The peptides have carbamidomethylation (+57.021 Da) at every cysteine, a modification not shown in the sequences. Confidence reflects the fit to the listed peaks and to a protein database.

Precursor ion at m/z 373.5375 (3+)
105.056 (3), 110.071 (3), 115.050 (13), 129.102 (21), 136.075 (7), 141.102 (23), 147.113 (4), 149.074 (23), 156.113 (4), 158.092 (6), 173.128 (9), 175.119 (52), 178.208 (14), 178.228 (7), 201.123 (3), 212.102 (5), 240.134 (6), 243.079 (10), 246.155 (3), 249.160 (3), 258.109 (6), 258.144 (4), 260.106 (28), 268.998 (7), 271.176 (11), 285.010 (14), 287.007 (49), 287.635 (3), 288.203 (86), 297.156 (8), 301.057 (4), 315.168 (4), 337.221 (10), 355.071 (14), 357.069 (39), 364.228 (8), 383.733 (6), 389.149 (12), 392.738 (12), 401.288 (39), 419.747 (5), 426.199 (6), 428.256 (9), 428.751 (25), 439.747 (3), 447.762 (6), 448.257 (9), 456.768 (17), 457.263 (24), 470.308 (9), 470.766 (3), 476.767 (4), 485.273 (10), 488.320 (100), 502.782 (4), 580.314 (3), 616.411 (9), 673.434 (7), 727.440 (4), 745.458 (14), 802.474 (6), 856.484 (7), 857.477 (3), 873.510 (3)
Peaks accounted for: y1-NH3 (158.092), int(SI-CO) (173.128), y1 (175.119), int(SI) (201.123), b2-NH3 (243.079), int(QE) (258.109), b2 (260.106), y2-NH3 (271.176), y2 (288.203), b3 (389.149), y3 (401.288), y4-H2O (470.308), y7-H2O++ (485.273), y4 (488.320)
Best candidate: MQEK[GG]SILR
Est. probability: 99%
PTMs: a diglycine remnant of ubiquitin on K4; Formula: C46H83N15O15S; Calculated mass: 1117.5914 Da; Matched intensity: 43%; Backbone bonds with an ion: 6 of 7; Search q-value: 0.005; From protein: Sodium/myo-inositol cotransporter (SLC5A3, P53794); Residues: 567-574; Measured neutral mass: 1117.591 Da; Stretches of unproven order: M1-Q2

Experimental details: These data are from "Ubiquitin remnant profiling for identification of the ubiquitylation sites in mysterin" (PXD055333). In terms of species, the sample is from Homo sapiens. Conditions of this sample: strain: HEK293T; material: cells; genotype: mysterin RING finger mutant (H4014N) overexpression; extract: K-ε-GG ubiquitin remnant peptide enrichment. Proteins were cut into peptides with trypsin. Instrument used: Orbitrap Fusion Lumos. Fragmentation used: HCD.